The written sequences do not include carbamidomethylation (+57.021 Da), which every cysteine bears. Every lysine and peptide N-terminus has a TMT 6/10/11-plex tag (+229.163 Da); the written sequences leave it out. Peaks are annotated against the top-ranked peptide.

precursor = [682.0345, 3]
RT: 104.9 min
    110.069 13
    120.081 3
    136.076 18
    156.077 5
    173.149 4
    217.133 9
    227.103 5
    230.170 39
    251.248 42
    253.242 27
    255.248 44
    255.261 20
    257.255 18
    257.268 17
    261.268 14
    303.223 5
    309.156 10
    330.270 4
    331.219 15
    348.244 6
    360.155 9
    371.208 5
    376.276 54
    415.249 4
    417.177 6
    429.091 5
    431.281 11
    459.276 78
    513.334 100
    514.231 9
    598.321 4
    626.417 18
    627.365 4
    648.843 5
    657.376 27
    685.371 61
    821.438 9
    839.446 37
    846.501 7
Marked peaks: y1 at 376.276, y2 at 513.334, y3 at 626.417, y5 at 846.501, b1 at 331.219, b2 at 459.276, b4 at 685.371, b6 at 839.446, b6-H2O at 821.438, a1 at 303.223, a2 at 431.281, a4 at 657.376, int PE at 227.103, int PFD at 360.155, int GPFD at 417.177, int PGPFD at 514.231, immonium H at 110.069, immonium F at 120.081, immonium Y at 136.076, intact tag at 230.170
Top candidate: TQPEPGPFDGYIHK
Estimated confidence: firm
Modifications: only the fixed ones | Chemical formula: C89[13C]8H144N20[15N]2O26 | Calculated monoisotopic mass: 2043.0831 Da | Precursor error: -0.7 ppm | Intensity explained: 68% | Cleavages seen: 8 of 13 | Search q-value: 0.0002 | Protein match: Sulfotransferase (A0A3Q2E8V0) | Observed mass: 2043.082 Da

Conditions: Taxonomy: Cyprinodon variegatus. The sample: run type: fraction series; material: liver; sex: male; TMT mix: 5 ethinyl estradiol 100 ng/L pools and 5 solvent control (DMSO) pools; time: 7 days exposure. Cleavage enzyme: trypsin. Spectra were acquired on LTQ Orbitrap Elite.